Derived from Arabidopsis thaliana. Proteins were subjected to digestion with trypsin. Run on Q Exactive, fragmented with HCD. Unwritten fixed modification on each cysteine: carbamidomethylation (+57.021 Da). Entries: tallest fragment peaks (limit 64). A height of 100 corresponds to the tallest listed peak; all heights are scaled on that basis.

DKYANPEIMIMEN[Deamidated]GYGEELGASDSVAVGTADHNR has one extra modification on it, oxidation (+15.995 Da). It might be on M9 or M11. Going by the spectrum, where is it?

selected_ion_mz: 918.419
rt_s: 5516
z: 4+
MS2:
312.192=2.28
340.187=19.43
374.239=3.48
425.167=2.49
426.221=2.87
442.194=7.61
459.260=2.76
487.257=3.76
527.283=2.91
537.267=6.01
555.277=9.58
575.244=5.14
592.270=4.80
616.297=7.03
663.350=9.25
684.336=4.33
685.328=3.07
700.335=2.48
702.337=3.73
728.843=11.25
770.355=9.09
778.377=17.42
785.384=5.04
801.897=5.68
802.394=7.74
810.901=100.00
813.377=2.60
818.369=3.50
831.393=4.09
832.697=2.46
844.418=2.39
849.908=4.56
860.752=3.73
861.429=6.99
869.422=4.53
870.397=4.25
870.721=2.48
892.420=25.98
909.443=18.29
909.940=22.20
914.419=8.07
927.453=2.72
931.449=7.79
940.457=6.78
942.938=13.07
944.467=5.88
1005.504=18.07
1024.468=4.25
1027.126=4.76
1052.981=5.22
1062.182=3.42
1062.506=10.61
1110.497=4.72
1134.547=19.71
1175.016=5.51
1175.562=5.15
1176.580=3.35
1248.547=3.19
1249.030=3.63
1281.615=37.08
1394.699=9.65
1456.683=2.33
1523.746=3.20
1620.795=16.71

The observation of y25³⁺ at 870.397, b9 at 1062.506 and b10 at 1175.562 is consistent with M11 and inconsistent with M9. The site is M11, that is, DKYANPEIMIM[Oxidation]EN[Deamidated]GYGEELGASDSVAVGTADHNR.

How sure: 90%
Identified fragments:
  340.187 internal-PEI
  942.938 y19²⁺
  728.843 y15²⁺
  1062.506 b9
  555.277 y11-NH3²⁺
  770.355 y7
  914.419 y18²⁺
  931.449 b8
  940.457 y9
  1175.016 y23²⁺
  1052.981 y21²⁺
  1175.562 b10
  575.244 b5-NH3
  785.384 y16²⁺
  592.270 b5
  1027.126 y29³⁺
  1110.497 y22²⁺
  849.908 y17²⁺
  869.422 y8
  870.397 y25³⁺
  1024.468 y20²⁺
  487.257 internal-EIMI
  818.369 b7
  1248.547 y24²⁺
  426.221 y3
  700.335 y14²⁺
  832.697 y24³⁺
  1456.683 y15